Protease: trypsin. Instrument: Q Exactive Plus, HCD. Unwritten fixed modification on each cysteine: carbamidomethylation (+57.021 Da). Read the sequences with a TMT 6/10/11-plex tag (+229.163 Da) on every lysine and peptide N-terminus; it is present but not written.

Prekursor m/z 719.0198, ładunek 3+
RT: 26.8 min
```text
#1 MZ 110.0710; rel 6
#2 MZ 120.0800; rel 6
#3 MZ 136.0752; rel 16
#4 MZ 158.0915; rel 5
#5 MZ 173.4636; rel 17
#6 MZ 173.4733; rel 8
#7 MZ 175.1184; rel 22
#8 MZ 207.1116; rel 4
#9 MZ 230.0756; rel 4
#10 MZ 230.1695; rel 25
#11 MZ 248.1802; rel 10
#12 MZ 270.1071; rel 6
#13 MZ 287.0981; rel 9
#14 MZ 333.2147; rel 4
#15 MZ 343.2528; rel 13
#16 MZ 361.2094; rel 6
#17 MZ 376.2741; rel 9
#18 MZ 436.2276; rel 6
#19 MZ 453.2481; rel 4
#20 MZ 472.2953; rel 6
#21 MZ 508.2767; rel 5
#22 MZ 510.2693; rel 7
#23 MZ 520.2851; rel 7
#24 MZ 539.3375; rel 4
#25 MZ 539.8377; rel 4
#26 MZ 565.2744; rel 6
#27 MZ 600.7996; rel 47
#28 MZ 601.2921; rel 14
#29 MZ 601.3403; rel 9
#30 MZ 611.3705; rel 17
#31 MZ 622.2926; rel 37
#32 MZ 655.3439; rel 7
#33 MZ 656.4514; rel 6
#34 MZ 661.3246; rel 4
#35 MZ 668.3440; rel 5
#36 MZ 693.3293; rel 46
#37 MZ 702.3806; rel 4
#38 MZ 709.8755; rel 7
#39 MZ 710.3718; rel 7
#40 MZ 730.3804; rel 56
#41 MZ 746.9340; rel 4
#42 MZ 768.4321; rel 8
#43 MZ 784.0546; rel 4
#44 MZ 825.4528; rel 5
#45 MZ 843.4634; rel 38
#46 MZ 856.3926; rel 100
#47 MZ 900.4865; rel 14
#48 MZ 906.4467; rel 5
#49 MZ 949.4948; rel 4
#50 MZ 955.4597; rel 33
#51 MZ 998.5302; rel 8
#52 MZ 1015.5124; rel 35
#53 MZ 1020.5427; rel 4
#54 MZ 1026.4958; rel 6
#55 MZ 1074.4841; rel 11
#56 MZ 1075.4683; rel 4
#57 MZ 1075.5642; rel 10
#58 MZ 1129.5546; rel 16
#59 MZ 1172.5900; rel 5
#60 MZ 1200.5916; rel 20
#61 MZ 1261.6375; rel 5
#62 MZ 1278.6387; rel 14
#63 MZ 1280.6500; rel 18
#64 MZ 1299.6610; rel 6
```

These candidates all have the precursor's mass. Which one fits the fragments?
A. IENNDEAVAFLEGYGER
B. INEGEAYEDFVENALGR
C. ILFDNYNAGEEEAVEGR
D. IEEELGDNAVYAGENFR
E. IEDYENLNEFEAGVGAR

D; IEEELGDNAVYAGENFR.

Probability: 0.99
Matched peaks: immonium F = 120.0800, immonium Y = 136.0752, y1-NH3+ = 158.0915, y1+ = 175.1184, DN internal = 230.0756, tag ion = 230.1695, GDN internal = 287.0981, b1+ = 343.2528, y3+ = 436.2276, b2+ = 472.2953, y4+ = 565.2744, b3+ = 601.3403, y5+ = 622.2926, y6+ = 693.3293, a4+ = 702.3806, b4+ = 730.3804, b5-H2O+ = 825.4528, b5+ = 843.4634, y7+ = 856.3926, b6+ = 900.4865, y8+ = 955.4597, b7+ = 1015.5124, y9+ = 1026.4958, b8+ = 1129.5546, a9+ = 1172.5900, b9+ = 1200.5916, b10+ = 1299.6610